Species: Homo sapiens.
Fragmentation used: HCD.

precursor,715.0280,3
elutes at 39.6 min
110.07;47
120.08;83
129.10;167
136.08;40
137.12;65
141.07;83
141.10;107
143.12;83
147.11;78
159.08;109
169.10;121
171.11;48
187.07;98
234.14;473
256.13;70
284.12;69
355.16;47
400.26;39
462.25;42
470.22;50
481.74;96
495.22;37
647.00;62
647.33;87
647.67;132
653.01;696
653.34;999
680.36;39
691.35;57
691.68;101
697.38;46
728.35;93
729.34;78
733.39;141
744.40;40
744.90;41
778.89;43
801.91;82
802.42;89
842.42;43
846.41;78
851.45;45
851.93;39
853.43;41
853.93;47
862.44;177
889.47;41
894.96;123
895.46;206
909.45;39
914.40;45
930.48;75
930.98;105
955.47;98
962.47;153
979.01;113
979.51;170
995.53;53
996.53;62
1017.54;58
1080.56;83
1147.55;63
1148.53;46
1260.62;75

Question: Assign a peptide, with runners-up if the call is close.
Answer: ADPASVDKVLGQPHHELDSK
Confidence: 99%
Runners-up: -

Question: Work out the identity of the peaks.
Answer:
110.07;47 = imm(H)
120.08;83 = ?
129.10;167 = y1-H2O
136.08;40 = ?
137.12;65 = ?
141.07;83 = ?
141.10;107 = ?
143.12;83 = ?
147.11;78 = y1
159.08;109 = a2
169.10;121 = ?
171.11;48 = ?
187.07;98 = b2
234.14;473 = y2
256.13;70 = a3
284.12;69 = b3
355.16;47 = b4
400.26;39 = ?
462.25;42 = y4
470.22;50 = int. PASVD
481.74;96 = y8²⁺
495.22;37 = int. HELD
647.00;62 = ?
647.33;87 = ?
647.67;132 = ?
653.01;696 = y18³⁺
653.34;999 = y18³⁺ 13C
680.36;39 = y12²⁺
691.35;57 = ?
691.68;101 = ?
697.38;46 = ?
728.35;93 = y6
729.34;78 = ?
733.39;141 = ?
744.40;40 = y13²⁺
744.90;41 = y13²⁺ 13C
778.89;43 = ?
801.91;82 = y14²⁺
802.42;89 = y14²⁺ 13C
842.42;43 = ?
846.41;78 = ?
851.45;45 = y15²⁺
851.93;39 = ?
853.43;41 = ?
853.93;47 = ?
862.44;177 = ?
889.47;41 = ?
894.96;123 = y16²⁺
895.46;206 = y16²⁺ 13C
909.45;39 = ?
914.40;45 = ?
930.48;75 = y17²⁺
930.98;105 = y17²⁺ 13C
955.47;98 = b18²⁺
962.47;153 = y8
979.01;113 = y18²⁺
979.51;170 = b10-NH3
995.53;53 = ?
996.53;62 = b10
1017.54;58 = ?
1080.56;83 = ?
1147.55;63 = y10
1148.53;46 = ?
1260.62;75 = y11